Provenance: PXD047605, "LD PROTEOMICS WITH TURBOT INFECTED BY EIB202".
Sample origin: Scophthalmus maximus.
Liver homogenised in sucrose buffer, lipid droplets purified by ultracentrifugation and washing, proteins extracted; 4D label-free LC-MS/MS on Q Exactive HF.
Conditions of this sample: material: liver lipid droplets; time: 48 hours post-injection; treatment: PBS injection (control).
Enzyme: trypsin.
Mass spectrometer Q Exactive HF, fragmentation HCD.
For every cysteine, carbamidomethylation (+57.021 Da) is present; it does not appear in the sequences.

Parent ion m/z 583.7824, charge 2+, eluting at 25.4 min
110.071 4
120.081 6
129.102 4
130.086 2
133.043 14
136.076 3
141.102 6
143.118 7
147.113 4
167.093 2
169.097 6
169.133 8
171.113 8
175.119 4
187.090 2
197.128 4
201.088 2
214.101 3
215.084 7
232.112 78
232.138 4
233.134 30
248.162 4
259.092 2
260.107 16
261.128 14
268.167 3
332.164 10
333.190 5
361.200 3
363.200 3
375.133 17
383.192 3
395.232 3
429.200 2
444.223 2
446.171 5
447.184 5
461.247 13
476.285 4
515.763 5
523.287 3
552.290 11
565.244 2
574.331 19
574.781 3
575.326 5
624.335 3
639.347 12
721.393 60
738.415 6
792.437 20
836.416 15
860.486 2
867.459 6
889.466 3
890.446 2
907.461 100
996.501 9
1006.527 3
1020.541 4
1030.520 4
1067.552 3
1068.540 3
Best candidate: CVDAFIQTGR (prob. 99%)
PTMs: only the fixed ones; Formula: C49H79N15O16S; Calculated mass: 1165.5550 Da; Precursor error: -4.1 ppm; Intensity explained: 60%; Bonds covered: 9 of 9; Observed mass: 1165.550 Da
Fragment annotation: 175.119 y1, 232.138 y2, 333.190 y3, 461.247 y4, 574.331 y5, 721.393 y6, 361.200 y6²⁺, 792.437 y7, 907.461 y8, 1006.527 y9, 260.107 b2, 375.133 b3, 446.171 b4, 444.223 y4-NH3, 890.446 y8-NH3, 133.043 a1, 232.112 a2, 574.781 parent-H2O²⁺, 120.081 immonium F
Likely co-fragmented peptide: M(ox)LADPTGAFTK (2+, m/z 584.29): 147.113 y1, 248.162 y2, 261.128 b2, 332.164 b3, 395.232 y3, 523.287 y5, 624.335 y6, 836.416 y8, 1020.541 y10